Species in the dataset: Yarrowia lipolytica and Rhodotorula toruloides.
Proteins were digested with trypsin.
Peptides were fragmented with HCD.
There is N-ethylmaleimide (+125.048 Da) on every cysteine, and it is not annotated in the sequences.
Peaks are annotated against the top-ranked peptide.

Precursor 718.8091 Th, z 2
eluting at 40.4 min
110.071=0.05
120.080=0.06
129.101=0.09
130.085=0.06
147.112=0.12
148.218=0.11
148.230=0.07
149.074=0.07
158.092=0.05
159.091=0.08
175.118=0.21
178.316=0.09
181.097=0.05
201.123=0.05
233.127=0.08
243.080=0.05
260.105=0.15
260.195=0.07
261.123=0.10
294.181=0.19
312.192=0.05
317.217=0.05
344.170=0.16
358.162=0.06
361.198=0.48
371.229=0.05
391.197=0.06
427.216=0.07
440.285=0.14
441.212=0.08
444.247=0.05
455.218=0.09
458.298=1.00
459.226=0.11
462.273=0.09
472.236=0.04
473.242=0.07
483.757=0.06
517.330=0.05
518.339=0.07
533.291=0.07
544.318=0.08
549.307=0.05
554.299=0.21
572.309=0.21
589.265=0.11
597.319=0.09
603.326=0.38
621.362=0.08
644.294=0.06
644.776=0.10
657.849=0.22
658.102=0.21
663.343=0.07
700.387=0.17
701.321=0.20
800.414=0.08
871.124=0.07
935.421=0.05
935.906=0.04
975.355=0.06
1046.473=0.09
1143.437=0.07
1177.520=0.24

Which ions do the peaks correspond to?
- 110.071: Imm-H
- 120.080: Imm-F
- 129.101: y1-H2O
- 130.085: y1-NH3
- 147.112: y1
- 243.080: b2-NH3
- 260.105: b2
- 294.181: y2
- 462.273: y4
- 549.307: y5
- 589.265: y10^2
- 644.294: y11-H2O^2
- 644.776: y11-NH3^2
- 663.343: y6
- 800.414: y7
- 975.355: b8
- 1046.473: y9
- 1143.437: b10
- 1177.520: y10

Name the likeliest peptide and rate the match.
#1 MQMDMHNSPAFK - 0.99

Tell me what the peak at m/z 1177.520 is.
The annotation at m/z 1177.520 is y10, which stands for the last 10 residues (MDMHNSPAFK), charge 1+.